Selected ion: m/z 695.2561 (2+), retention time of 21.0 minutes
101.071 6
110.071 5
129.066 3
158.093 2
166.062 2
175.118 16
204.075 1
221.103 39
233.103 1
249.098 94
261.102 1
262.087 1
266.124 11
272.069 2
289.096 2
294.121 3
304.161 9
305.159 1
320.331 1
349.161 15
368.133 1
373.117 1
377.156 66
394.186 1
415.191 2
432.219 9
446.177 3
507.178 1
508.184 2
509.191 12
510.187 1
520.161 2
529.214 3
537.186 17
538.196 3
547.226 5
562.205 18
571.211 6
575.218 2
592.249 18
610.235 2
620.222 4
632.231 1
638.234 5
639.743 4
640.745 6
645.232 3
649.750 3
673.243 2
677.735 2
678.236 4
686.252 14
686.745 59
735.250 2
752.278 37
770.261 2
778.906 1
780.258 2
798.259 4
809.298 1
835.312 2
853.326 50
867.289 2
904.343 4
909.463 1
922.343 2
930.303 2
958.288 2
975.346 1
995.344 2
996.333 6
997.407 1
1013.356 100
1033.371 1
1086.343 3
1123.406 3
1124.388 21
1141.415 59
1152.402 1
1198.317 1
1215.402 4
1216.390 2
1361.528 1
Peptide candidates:
  [Gln->pyro-Glu]-QHQC[Carbamidomethyl]TC[Carbamidomethyl]C[Carbamidomethyl]QER	very high
PTMs: cyclisation to pyroglutamate on the N-terminus, carbamidomethylation on C4, carbamidomethylation on C6 and carbamidomethylation on C7 | Molecular formula: C51H80N20O20S3 | Calculated monoisotopic mass: 1388.5020 Da | Precursor mass error: -3.1 ppm | Measured neutral mass: 1388.498 Da | Order taken from the database: none
Fragment annotation:
175.118 → y1
304.161 → y2
432.219 → y3
592.249 → y4
752.278 → y5
853.326 → y6
1013.356 → y7
507.178 → y7^2
1141.415 → y8
571.211 → y8^2
639.743 → y9^2
249.098 → b2
377.156 → b3
537.186 → b4
638.234 → b5
798.259 → b6
958.288 → b7
1086.343 → b8
1215.402 → b9
158.093 → y1-17
415.191 → y3-17
575.218 → y4-17
735.250 → y5-17
368.133 → y5-17^2
835.312 → y6-18
995.344 → y7-18
996.333 → y7-17
1123.406 → y8-18
1124.388 → y8-17
562.205 → y8-18^2
520.161 → b4-17
620.222 → b5-18
780.258 → b6-18
221.103 → a2
349.161 → a3
509.191 → a4
610.235 → a5
930.303 → a7
686.252 → prec-18^2
686.745 → prec-17^2
261.102 → int. QC[Carbamidomethyl]-28
266.124 → int. HQ
289.096 → int. QC[Carbamidomethyl]
101.071 → Q immonium
110.071 → H immonium

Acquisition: The sample was obtained from Homo sapiens. MS/MS fragmentation: HCD.